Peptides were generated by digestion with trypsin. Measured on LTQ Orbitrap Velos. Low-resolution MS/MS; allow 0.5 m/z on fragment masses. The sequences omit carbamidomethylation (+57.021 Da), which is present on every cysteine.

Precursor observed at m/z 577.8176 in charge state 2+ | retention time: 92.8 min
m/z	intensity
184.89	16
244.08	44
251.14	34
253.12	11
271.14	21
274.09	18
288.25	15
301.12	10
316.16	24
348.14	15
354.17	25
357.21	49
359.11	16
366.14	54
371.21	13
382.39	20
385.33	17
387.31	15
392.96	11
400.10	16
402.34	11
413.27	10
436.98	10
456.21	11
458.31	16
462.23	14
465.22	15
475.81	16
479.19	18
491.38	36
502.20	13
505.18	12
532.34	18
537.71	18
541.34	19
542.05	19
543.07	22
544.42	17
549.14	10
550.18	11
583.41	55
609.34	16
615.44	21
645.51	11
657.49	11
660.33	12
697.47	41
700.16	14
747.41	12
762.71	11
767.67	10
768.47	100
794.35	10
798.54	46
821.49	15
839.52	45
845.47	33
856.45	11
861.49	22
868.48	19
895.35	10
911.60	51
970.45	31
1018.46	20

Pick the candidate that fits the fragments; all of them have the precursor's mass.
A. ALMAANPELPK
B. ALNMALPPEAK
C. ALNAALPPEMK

A, peptide ALMAANPELPK. How many b and y ions does each candidate match? 14 for A, 6 for B and 7 for C.

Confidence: 99%
What each peak is:
244.08,y2
288.25,a3
316.16,b3
357.21,y3
387.31,b4
458.31,b5
583.41,y5
697.47,y6
768.47,y7
798.54,b8
821.49,y8-H2O
839.52,y8
911.60,b9
970.45,y9